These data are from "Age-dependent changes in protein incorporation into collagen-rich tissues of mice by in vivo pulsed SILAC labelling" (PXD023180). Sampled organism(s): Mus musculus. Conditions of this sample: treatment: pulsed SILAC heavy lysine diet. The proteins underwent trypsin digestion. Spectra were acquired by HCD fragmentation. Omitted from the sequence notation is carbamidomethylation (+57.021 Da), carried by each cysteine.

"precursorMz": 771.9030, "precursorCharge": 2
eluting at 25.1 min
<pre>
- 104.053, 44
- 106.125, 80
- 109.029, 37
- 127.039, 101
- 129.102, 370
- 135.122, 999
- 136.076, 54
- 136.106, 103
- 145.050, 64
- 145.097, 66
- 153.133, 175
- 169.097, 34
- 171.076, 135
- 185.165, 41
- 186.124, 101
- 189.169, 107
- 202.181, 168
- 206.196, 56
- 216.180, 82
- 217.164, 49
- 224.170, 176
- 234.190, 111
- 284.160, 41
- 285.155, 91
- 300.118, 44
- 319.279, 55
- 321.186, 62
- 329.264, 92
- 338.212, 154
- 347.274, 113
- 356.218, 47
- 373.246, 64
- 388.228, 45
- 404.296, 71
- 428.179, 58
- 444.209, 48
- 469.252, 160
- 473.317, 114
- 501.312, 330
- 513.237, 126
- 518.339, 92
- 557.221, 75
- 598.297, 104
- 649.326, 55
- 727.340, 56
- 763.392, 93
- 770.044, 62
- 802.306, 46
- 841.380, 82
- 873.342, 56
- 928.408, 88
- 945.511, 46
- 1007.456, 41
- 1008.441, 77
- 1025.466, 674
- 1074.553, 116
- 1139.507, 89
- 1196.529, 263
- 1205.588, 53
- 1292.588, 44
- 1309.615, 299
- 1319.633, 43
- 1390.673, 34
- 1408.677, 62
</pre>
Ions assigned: y1 at 153.13; y2 at 224.17; y3 at 338.21; y4 at 469.25; y5 at 598.30; y6 at 727.34; y7 at 841.38; y8 at 928.41; y9 at 1025.47; y9²⁺ at 513.24; y10 at 1139.51; y11 at 1196.53; y12 at 1309.62; y13 at 1408.68; b2 at 234.19; b3 at 347.27; b4 at 404.30; b5 at 518.34; b9 at 945.51; b10 at 1074.55; b11 at 1205.59; b12 at 1319.63; b13 at 1390.67; y1-H2O at 135.12; y1-NH3 at 136.11; y3-NH3 at 321.19; y9-H2O at 1007.46; y9-NH3 at 1008.44; y12-NH3 at 1292.59; b2-H2O at 216.18; b2-NH3 at 217.16; b3-H2O at 329.26; b5-NH3 at 501.31; a2 at 206.20; a3 at 319.28; p-NH3²⁺ at 763.39; int LGN at 285.16; int PSNE at 428.18; int PSNEE at 557.22; Imm-M at 104.05
Proposed sequence: K[+6.0201]VLGNPSNEEMNAK[+6.0201]
Posterior probability: 99%
Mods: a heavy SILAC label on K1 and a heavy SILAC label on K14; Formula: C51[13C]12H107N19O23S; Precursor mass error: +0.3 ppm; Matched intensity: 74%; Bond coverage: 13 of 13; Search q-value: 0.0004; Source protein: Myosin light chain 1/3, skeletal muscle isoform (Myl1, P05977); Location: 87-100; Protein's organism: Mus musculus; Observed mass: 1541.791 Da